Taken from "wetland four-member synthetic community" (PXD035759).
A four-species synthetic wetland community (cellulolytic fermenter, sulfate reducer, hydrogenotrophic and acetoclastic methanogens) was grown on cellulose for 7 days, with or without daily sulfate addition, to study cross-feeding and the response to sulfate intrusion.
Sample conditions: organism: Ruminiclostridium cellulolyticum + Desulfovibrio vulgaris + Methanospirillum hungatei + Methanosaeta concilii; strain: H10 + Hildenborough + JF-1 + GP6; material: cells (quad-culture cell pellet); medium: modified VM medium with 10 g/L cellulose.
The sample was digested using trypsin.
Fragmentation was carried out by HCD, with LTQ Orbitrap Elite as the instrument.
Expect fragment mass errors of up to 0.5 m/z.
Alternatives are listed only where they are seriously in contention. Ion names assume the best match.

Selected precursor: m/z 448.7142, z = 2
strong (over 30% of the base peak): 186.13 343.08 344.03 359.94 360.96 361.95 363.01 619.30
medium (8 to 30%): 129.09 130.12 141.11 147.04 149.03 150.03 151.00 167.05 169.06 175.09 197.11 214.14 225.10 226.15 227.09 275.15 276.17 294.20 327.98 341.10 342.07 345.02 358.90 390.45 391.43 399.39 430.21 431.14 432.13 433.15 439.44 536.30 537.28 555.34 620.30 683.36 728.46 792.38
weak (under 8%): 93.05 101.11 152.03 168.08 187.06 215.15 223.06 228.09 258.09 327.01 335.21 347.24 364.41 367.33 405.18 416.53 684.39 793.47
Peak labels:
y1: 147.04
y2: 294.20
y4: 536.30
y5: 683.36
b2: 214.14
b3: 360.96
y1-H2O: 129.09
y3-H2O: 405.18
b2-NH3: 197.11
b3-H2O: 343.08
b3-NH3: 344.03
a2: 186.13
y5 M+1: 684.39
Peptide matches:
* NVM[Oxidation]IEM[Oxidation]K, probability 0.99
Mods: oxidation on M3 and oxidation on M6 | Elemental formula: C36H65N9O13S2 | Monoisotopic mass: 895.4143 Da | Mass error: -0.5 ppm | Intensity explained: 31% | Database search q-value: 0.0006 | Protein's organism: Ruminiclostridium cellulolyticum | Measured neutral mass: 895.414 Da | Order not shown by the fragments: N1-V2, I4-E5